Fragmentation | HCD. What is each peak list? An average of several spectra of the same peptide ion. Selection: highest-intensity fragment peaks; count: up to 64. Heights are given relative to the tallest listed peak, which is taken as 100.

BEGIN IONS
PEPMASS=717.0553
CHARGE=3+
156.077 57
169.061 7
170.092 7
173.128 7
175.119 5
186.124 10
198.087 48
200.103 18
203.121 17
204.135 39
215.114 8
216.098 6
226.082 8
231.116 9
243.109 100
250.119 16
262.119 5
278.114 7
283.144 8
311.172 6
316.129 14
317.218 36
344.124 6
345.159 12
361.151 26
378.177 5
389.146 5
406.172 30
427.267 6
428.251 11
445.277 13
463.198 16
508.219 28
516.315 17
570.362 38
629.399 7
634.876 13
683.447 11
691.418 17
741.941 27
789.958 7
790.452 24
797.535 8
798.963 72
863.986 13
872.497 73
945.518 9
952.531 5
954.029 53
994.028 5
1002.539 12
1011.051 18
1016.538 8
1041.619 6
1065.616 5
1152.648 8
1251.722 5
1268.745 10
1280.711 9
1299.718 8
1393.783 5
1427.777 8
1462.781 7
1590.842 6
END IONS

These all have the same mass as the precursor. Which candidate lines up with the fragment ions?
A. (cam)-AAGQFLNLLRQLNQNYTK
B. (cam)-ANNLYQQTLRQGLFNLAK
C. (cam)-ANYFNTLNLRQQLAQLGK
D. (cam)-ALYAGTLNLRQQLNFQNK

C. The counts of b and y ions that match are 3 for A, 4 for B, 16 for C and 1 for D.

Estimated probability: 99%
Peak identities: [(186.124, "y_2-H2O"), (198.087, "NT-H2O internal"), (200.103, "AQ internal"), (204.135, "y_2"), (215.114, "a_2"), (216.098, "NT internal"), (226.082, "b_2-NH3"), (243.109, "b_2"), (250.119, "NY-CO internal"), (262.119, "FN internal"), (278.114, "NY internal"), (317.218, "y_3"), (378.177, "a_3"), (389.146, "b_3-NH3"), (406.172, "b_3"), (427.267, "y_4-H2O"), (428.251, "y_4-NH3"), (445.277, "y_4"), (516.315, "y_5"), (629.399, "y_6"), (634.876, "y_11++"), (691.418, "y_12++"), (741.941, "y_13++"), (789.958, "y_14-H2O++"), (790.452, "y_14-NH3++"), (798.963, "y_14++"), (863.986, "y_15-NH3++"), (872.497, "y_15++"), (945.518, "y_16-NH3++"), (954.029, "y_16++"), (1002.539, "y_17-NH3++"), (1011.051, "y_17++"), (1041.619, "y_9"), (1251.722, "y_11-NH3"), (1268.745, "y_11")]